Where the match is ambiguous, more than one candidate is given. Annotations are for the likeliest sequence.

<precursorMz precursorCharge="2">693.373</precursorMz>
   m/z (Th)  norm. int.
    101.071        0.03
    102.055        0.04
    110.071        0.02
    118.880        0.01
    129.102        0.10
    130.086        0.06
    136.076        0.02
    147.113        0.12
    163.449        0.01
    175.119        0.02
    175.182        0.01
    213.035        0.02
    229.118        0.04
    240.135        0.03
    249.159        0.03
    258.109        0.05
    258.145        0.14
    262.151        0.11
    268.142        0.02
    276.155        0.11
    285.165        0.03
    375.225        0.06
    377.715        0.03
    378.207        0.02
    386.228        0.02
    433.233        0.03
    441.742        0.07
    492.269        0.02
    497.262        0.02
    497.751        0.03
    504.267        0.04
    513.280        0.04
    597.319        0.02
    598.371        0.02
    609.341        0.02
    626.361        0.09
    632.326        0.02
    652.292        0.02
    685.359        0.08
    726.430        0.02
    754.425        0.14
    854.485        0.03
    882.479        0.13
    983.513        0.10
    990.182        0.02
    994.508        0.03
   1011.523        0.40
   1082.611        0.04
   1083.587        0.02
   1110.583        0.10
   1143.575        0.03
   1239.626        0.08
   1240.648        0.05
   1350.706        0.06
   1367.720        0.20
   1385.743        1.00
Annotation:
* 147.113 = y1+
* 276.155 = y2+
* 375.225 = y3+
* 504.267 = y4+
* 632.326 = y5+
* 285.165 = b2+
* 513.280 = b4+
* 626.361 = b5+
* 754.425 = b6+
* 377.715 = b6++
* 882.479 = b7+
* 441.742 = b7++
* 1011.523 = b8+
* 1110.583 = b9+
* 1239.626 = b10+
* 129.102 = y1-H2O+
* 130.086 = y1-NH3+
* 258.145 = y2-H2O+
* 1240.648 = y10-NH3+
* 268.142 = b2-NH3+
* 609.341 = b5-NH3+
* 433.233 = b7-NH3++
* 994.508 = b8-NH3+
* 497.262 = b8-H2O++
* 497.751 = b8-NH3++
* 101.071 = a1+
* 726.430 = a6+
* 854.485 = a7+
* 1385.743 = p+
* 229.118 = int VE
* 258.109 = int QE
* 102.055 = Imm-E
Best candidate: QRVELQQEVEK, confident, 99%
Elemental formula: C58H100N18O21
Intensity explained: 77%
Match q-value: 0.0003

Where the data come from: The enzyme used for digestion was trypsin. The peptides were measured on Orbitrap Fusion Lumos.